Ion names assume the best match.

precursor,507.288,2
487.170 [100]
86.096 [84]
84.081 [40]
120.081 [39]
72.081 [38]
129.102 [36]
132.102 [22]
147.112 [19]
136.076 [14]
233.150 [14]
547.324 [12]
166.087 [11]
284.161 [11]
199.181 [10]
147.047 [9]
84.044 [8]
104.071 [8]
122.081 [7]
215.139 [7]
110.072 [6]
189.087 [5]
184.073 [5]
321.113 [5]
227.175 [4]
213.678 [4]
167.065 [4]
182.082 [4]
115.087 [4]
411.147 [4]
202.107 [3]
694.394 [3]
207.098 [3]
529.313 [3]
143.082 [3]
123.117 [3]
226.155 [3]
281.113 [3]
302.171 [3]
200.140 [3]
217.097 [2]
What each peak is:
132.102 y1+ +L
233.150 y2+ +T
200.140 b2+ +KA
547.324 b5+ +FSI
694.394 b6+ +F
215.139 y2-H2O+
302.171 y3-H2O+
529.313 b5-H2O+
84.081 immonium K-NH3
86.096 immonium L/I
120.081 immonium F
Proposed peptide: KAFSIFSTL
Confidence: 0.90
Also possible: KGFTLFSTL (0.05)
Another sequence also explains some of the peaks.
Formula: C49H76N10O13
Cleavages seen: 5 of 8
Source protein: Zinc finger protein 493 (ZNF493, Q6ZR52)
Taxon: Homo sapiens
Precursor neutral mass: 1012.561 Da

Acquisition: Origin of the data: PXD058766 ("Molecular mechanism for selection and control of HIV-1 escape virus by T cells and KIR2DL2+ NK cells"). The study covers Homo sapiens and Human immunodeficiency virus 1. Conditions of this sample: strain: CD4.221-C*12:02; material: B lymphoblastoid cells; treatment: HIV-1 NL4-3 PolV472A infection; genotype: virus Pol V472A mutant; time: 3 days post infection; extract: HLA class I peptides (W6/32 immunoprecipitation); fraction: even fraction pool. The peptides were analyzed without enzymatic digestion. The spectra were recorded on Q Exactive HF.